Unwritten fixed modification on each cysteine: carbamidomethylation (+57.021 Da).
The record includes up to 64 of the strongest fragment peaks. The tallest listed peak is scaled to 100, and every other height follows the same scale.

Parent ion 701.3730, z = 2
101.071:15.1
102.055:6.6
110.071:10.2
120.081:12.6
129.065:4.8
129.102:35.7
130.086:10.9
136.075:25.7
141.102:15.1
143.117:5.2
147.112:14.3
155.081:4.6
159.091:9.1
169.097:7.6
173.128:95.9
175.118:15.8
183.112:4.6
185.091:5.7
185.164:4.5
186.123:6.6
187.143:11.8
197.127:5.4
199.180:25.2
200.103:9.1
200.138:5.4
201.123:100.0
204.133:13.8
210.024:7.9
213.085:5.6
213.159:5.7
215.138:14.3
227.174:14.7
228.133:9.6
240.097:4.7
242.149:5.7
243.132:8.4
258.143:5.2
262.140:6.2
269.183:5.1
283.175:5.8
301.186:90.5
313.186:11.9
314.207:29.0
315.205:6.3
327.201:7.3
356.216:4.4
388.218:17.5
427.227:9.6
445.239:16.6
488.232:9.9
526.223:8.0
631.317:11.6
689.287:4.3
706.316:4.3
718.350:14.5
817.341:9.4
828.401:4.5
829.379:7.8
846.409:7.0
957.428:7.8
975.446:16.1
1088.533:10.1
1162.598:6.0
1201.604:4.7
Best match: no peptide assigned

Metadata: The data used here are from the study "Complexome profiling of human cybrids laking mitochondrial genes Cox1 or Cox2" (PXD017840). Derived from Homo sapiens. Sample details: run type: fraction series; strain: 143B osteosarcoma-derived cybrid; genotype: lacking mitochondrial MT-CO1 (Cox1); extract: blue-native gel slice, in-gel tryptic digest; fraction: 30. Proteins were subjected to digestion with trypsin. MS2 spectra: HCD, acquired on Q Exactive.